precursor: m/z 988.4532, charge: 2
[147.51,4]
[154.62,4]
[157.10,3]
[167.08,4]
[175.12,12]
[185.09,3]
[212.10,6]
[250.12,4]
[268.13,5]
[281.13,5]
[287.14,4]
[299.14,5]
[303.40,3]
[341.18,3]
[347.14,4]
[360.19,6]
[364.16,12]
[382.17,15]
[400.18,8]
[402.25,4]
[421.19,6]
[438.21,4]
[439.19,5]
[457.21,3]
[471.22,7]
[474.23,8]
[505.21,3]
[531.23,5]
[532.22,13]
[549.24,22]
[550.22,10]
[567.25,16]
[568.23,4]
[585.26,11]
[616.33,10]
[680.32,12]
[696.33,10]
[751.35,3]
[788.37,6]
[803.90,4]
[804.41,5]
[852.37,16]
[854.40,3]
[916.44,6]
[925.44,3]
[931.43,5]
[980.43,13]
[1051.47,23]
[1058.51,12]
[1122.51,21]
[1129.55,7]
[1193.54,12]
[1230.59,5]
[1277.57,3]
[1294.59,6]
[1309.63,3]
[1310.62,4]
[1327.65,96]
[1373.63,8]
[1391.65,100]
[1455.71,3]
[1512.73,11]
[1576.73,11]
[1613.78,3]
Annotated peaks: y1 +R = 175.12, y3 +QV = 402.25, y5 +MM[+15.9949] = 680.32, y7 +GD = 852.37, y8 +Q = 980.43, y9 +A = 1051.47, y10 +A = 1122.51, y11 +A = 1193.54, y12 +T = 1294.59, y13 +P = 1391.65, y13^2+ = 696.33, y15 +GQ = 1576.73, y18^2+ +PST = 931.43, b3 +GGP = 212.10, b4 +S = 299.14, b5 +T = 400.18, b6 +G = 457.21, b7 +Q = 585.26, b10 +PTA = 854.40, b11 +A = 925.44, y5-CH4SO = 616.33, y7-CH4SO = 788.37, y8-CH4SO = 916.44, y10-CH4SO = 1058.51, y11-CH4SO = 1129.55, y12-CH4SO = 1230.59, y12-NH3 = 1277.57, y13-CH4SO = 1327.65, y13-H2O = 1373.63, y14-CH4SO = 1455.71, y14-H2O^2+ = 751.35, y15-CH4SO = 1512.73, y16-CH4SO = 1613.78, b4-H2O = 281.13, b5-H2O = 382.17, b6-H2O = 439.19, b7-H2O = 567.25, b7-NH3 = 568.23, internal-PS-CO = 157.10, internal-PS-H2O = 167.08, internal-PS = 185.09, internal-TGQ = 287.14, internal-PTAA = 341.18, internal-PSTGQ = 471.22
Possible identities:
1) GGPSTGQPTAAAQGDMM[+15.9949]QVR, 55%
2) GGPSTGQPTAAAQGDM[+15.9949]MQVR, 45%

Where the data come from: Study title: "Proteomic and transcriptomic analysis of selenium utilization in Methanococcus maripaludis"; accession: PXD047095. The material is from Methanococcus maripaludis. The study asks which genes and proteins of the methanogenic archaeon Methanococcus maripaludis respond to selenium supply. Five replicate cultures grown with selenite (culture 0) were serially passaged eight times in selenium-free medium (cultures 1 to 8), and the proteome and transcriptome of selenium-adequate and selenium-depleted cells were compared. Selenium sources and putative transporter mutants were further tested with a reporter strain. Sample conditions: strain: JJ (DSM 2067); genome: CP026606; material: cells; medium: McSe medium. Cleaved with trypsin. Acquired on Q Exactive with HCD.